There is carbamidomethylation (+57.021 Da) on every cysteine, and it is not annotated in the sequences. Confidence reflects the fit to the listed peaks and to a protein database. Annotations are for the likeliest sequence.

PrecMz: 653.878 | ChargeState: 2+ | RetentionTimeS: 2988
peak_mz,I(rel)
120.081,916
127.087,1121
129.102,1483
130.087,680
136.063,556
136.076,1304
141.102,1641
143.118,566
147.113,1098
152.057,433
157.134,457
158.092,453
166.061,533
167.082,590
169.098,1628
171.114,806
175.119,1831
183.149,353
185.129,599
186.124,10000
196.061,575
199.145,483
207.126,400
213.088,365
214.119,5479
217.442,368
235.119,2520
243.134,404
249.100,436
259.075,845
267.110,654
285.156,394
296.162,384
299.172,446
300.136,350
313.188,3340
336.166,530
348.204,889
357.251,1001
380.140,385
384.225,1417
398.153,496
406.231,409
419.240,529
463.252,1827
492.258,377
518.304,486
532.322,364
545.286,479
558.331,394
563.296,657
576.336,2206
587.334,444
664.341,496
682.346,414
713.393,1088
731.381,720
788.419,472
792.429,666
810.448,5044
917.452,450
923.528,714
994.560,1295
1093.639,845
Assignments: {"129.10": "y1-H2O", "130.09": "y1-NH3", "143.12": "int. VA-CO", "147.11": "y1", "157.13": "int. AL-CO", "171.11": "int. VA", "185.13": "int. AL", "186.12": "a2", "199.15": "int. VV", "207.13": "int. PH-CO", "214.12": "b2", "235.12": "int. PH", "296.16": "b3-NH3", "313.19": "b3", "348.20": "int. LPH", "384.23": "b4", "406.23": "y4", "419.24": "int. ALPH", "463.25": "y5", "492.26": "int. PHIGS", "558.33": "y6-H2O", "563.30": "int. PHIGSA", "576.34": "y6", "713.39": "y7", "810.45": "y8", "923.53": "y9", "1093.64": "y11"}
Best hit: NVVALPHIGSATK [99%]
Mods: none
Calculated monoisotopic mass: 1305.7405 Da
Protein's organism: Proteus mirabilis
Measured neutral mass: 1305.741 Da
Residues the ladder does not order: N1-V2, S10-T12

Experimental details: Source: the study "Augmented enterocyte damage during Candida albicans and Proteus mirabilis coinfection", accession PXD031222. The study's record names Candida albicans and Proteus mirabilis HI4320. Conditions of this sample: strain: HI4320; medium: KBM cell culture medium; treatment: none (unconditioned medium); time: 5 h. The proteins had been digested by trypsin. The peptides were measured on Q Exactive HF.